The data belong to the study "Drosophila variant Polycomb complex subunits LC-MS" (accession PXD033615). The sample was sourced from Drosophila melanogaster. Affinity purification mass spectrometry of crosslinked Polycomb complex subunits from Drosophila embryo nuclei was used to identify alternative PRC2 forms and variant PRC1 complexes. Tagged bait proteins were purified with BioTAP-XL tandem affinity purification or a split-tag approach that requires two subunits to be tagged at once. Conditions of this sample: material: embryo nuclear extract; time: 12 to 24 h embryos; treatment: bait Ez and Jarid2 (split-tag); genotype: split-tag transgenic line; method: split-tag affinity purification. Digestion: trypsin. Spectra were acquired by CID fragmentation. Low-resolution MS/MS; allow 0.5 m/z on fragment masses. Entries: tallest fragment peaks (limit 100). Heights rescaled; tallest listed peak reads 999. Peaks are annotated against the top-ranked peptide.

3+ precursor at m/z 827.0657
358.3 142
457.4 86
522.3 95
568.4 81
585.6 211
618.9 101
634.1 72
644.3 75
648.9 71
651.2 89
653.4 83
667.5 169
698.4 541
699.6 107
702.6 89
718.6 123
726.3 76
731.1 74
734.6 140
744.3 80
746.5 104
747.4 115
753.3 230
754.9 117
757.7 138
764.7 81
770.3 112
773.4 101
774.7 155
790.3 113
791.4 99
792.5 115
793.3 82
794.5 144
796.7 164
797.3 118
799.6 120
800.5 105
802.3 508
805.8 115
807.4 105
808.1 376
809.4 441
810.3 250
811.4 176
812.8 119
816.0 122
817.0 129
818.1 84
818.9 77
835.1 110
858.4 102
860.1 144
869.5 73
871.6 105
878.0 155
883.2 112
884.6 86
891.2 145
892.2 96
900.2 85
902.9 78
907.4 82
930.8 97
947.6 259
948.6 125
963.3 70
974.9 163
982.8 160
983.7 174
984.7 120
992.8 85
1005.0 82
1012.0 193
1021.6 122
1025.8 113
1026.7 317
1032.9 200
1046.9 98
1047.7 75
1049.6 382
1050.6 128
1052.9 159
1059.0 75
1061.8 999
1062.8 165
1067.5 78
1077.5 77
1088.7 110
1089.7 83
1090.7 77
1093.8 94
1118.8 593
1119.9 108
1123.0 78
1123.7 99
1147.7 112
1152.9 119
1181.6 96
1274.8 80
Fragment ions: {"y3 +NPK": 358.3, "y4 +V": 457.4, "y5 +Q": 585.6, "y6 +L": 698.4, "y8 +YI": 974.9, "y16++": 907.4, "y19++ +GID": 1049.6, "b15++": 835.1, "b19++": 1061.8, "b20++ +N": 1118.8, "b6 or b12++": 667.5}
Call: AYM(ox)GIDTAHDLEGDYILQVNPK 99%
PTMs: oxidation on M3; Molecular formula: C109H167N27O37S; Calculated mass: 2478.1737 Da; Share of listed intensity explained: 24%; Backbone bonds with an ion: 9 of 21; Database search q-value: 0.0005; Source protein: Vitellogenin-1 (Yp1, P02843); Residues whose order the peaks leave open: A1-M3, G4-D6, T7-D14, P21-K22